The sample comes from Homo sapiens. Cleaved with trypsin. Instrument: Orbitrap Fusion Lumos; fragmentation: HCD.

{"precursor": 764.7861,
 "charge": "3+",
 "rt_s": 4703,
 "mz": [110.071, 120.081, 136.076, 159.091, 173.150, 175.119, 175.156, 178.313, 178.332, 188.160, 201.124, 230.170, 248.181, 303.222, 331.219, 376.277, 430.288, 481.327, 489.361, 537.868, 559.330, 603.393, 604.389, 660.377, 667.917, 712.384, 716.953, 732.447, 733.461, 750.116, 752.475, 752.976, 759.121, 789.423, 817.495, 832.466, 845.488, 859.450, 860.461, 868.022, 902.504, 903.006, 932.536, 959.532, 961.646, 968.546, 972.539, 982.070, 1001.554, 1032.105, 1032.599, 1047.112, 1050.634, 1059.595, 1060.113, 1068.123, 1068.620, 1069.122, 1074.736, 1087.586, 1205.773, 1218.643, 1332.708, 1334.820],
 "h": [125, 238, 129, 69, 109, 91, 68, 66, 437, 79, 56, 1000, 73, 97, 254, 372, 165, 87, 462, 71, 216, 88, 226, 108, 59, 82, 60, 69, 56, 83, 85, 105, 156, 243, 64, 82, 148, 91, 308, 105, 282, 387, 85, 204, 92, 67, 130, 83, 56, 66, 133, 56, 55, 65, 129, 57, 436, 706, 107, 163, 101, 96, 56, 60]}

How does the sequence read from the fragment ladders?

The precursor ion at m/z 764.7861 carries charge 3+, so its neutral mass is 2291.336 Da.

Reading from the C-terminal end, the y series starts at water plus a proton (19.018):
y1 376.277: +357.259 = K(+229.16)
y2 489.361: +113.084 = L/I
y3 604.389: +115.028 = D
y4 961.646: +357.257 = K(+229.16)
y5 1074.736: +113.090 = L/I
y6 1205.773: +131.037 = M
From the end of the y ladder to the whole peptide (MH+): 1086.57 = a stretch that the mass alone does not identify

b series read N-terminus first; origin at a proton (1.007):
b1 331.219: +330.212 = T with the terminal +229.16
b2 430.288: +99.069 = V
b3 559.330: +129.042 = E
b4 660.377: +101.047 = T
b5 789.423: +129.046 = E
b6 860.461: +71.038 = A
b7 959.532: +99.071 = V
b8 1087.586: +128.054 = Q
b9 1218.643: +131.057 = M

It matches (+229.16)-TVETEAVQMLK(+229.16)DIK(+229.16), which is 2291.338 Da by calculation. Telling L from I takes more than these masses.

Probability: 0.99
Identified fragments:
* 376.277 = y1
* 489.361 = y2
* 604.389 = y3
* 961.646 = y4
* 481.327 = y4++
* 1074.736 = y5
* 537.868 = y5++
* 1205.773 = y6
* 603.393 = y6++
* 716.953 = y8++
* 752.475 = y9++
* 331.219 = b1
* 430.288 = b2
* 559.330 = b3
* 660.377 = b4
* 789.423 = b5
* 860.461 = b6
* 959.532 = b7
* 1087.586 = b8
* 1218.643 = b9
* 902.504 = b12++
* 303.222 = a1
* 832.466 = a6
* 1059.595 = a8
* 759.121 = parent-NH3+++
* 230.170 = tag ion
* 752.976 = y9++ 13C
* 903.006 = b12++ 13C